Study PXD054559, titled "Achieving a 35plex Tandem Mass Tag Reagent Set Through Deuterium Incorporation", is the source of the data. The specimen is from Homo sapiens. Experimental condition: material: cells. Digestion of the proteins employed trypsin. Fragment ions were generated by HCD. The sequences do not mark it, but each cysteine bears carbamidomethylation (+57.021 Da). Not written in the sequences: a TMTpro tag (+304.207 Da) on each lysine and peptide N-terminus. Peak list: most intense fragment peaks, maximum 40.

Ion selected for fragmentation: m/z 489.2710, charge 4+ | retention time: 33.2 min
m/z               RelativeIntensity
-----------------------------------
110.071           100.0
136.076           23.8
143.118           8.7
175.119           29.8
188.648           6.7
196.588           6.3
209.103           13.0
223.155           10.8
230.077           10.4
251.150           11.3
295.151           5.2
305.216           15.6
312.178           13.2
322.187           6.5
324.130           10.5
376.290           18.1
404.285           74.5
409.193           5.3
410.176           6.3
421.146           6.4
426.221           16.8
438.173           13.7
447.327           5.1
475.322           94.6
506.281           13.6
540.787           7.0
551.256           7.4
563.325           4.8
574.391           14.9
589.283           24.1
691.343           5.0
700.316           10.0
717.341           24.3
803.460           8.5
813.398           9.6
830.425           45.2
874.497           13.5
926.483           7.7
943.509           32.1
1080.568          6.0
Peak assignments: 110.07 [imm H], 136.08 [imm Y], 175.12 [y1], 209.10 [int. AH], 223.16 [int. HL-CO], 230.08 [int. ND], 251.15 [int. HL], 305.22 [whole tag], 312.18 [y2], 322.19 [int. AHL], 324.13 [int. DAH], 376.29 [a1], 404.29 [b1], 409.19 [y3-NH3], 426.22 [y3], 438.17 [int. NDAH], 447.33 [a2], 475.32 [b2], 506.28 [b7++], 540.79 [y8++], 574.39 [b3], 589.28 [y4], 700.32 [y5-NH3], 717.34 [y5], 803.46 [b5], 813.40 [y6-NH3], 830.43 [y6], 874.50 [b6], 926.48 [y7-NH3], 943.51 [y7], 1080.57 [y8]
Top hit: VAVNDAHLLQYNHR
ID confidence: high
Chemical formula: C80[13C]7H137N25[15N]2O24
Error: +2.2 ppm
Explained intensity: 92%
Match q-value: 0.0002
Organism: Homo sapiens
Precursor neutral mass: 1953.055 Da